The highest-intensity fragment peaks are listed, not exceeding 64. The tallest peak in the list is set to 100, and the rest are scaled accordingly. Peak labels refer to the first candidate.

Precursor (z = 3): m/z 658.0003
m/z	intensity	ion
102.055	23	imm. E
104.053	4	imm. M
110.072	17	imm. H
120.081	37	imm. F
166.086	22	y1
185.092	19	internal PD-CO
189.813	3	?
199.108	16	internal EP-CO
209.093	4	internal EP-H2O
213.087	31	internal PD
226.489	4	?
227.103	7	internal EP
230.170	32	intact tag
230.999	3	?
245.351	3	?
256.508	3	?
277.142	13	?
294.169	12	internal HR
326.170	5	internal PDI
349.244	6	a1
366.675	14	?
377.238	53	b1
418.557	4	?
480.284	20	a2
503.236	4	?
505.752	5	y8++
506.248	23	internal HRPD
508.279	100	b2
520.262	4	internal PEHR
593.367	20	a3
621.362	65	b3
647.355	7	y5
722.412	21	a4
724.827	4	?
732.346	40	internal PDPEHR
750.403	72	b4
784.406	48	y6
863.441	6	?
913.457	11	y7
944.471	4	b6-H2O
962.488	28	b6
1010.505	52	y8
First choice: [+229.1629]-FMLEPDPEHRPDIF
Confidence: almost certain, 99%
PTMs: a TMT 6/10/11-plex tag on the N-terminus
Chemical formula: C88[13C]4H135N20[15N]O25S
Calculated mass: 1970.9763 Da
Bond coverage: 9 of 13
Source protein: BMP-2-inducible protein kinase (BMP2K, Q9NSY1)
Protein's organism: Homo sapiens
Cleavage: one end was not made by the enzyme
Stretches of unproven order: P5-D6, R10-I13

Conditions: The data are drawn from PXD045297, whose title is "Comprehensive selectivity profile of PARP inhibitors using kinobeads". The origin of the sample is Homo sapiens. Conditions of this sample: material: lysate mix of HEK293, K-562, HepG2 cells and placenta; method: kinobeads pull-down, TMT labelled. The sample was digested using trypsin.